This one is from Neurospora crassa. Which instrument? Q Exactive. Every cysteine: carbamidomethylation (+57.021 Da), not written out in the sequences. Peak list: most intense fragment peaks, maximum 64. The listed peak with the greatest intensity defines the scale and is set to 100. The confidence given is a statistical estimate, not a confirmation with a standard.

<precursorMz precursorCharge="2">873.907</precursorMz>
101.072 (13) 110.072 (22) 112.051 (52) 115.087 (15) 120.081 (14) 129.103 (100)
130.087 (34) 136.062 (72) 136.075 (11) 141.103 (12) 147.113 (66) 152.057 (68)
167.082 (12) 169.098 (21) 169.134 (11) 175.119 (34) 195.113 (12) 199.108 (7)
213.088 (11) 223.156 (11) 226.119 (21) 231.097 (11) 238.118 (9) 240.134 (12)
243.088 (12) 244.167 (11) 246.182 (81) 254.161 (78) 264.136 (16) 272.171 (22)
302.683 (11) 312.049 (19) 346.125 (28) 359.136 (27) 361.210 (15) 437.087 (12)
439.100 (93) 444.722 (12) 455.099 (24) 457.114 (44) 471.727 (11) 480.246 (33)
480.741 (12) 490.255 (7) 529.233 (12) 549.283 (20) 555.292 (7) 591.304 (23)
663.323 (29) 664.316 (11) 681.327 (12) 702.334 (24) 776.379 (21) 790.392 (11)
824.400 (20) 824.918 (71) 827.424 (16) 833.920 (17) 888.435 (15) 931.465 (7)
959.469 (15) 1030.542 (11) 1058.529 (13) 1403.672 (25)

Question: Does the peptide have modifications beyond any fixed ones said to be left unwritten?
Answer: Yes. The peptide carries the following: phosphorylation on S5.

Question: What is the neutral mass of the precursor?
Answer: Evaluating 2 × (m/z − 1.00728) gives 1745.799 Da.

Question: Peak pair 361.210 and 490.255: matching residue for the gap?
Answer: The spacing of 129.045 matches glutamate (E), whose residue mass is 129.043.

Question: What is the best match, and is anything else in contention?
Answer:
1. PRPES[Phospho]NPQAVTEDVK [almost certain]

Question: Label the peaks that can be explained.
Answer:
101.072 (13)[Q immonium] 110.072 (22)[none] 112.051 (52)[none] 115.087 (15)[none] 120.081 (14)[none] 129.103 (100)[y1-H2O]
130.087 (34)[y1-NH3] 136.062 (72)[none] 136.075 (11)[none] 141.103 (12)[none] 147.113 (66)[y1] 152.057 (68)[none]
167.082 (12)[none] 169.098 (21)[none] 169.134 (11)[none] 175.119 (34)[none] 195.113 (12)[none] 199.108 (7)[none]
213.088 (11)[none] 223.156 (11)[none] 226.119 (21)[none] 231.097 (11)[none] 238.118 (9)[none] 240.134 (12)[none]
243.088 (12)[none] 244.167 (11)[none] 246.182 (81)[y2] 254.161 (78)[b2] 264.136 (16)[none] 272.171 (22)[none]
302.683 (11)[none] 312.049 (19)[none] 346.125 (28)[int TED] 359.136 (27)[none] 361.210 (15)[y3] 437.087 (12)[none]
439.100 (93)[none] 444.722 (12)[b8-H3PO4²⁺] 455.099 (24)[none] 457.114 (44)[none] 471.727 (11)[none] 480.246 (33)[b4]
480.741 (12)[none] 490.255 (7)[y4] 529.233 (12)[b9²⁺] 549.283 (20)[b5-H3PO4] 555.292 (7)[none] 591.304 (23)[y5]
663.323 (29)[b6-H3PO4] 664.316 (11)[b6-H3PO4 iso1] 681.327 (12)[none] 702.334 (24)[b13-H3PO4²⁺] 776.379 (21)[y14-H3PO4²⁺] 790.392 (11)[none]
824.400 (20)[none] 824.918 (71)[precursor-H3PO4²⁺] 827.424 (16)[none] 833.920 (17)[none] 888.435 (15)[b8-H3PO4] 931.465 (7)[none]
959.469 (15)[b9-H3PO4] 1030.542 (11)[none] 1058.529 (13)[b10-H3PO4] 1403.672 (25)[b13-H3PO4]

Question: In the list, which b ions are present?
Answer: b2, b4 and b9.

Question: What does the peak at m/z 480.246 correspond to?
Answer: m/z 480.246 is b4: the first 4 residues (PRPE), charge 1+.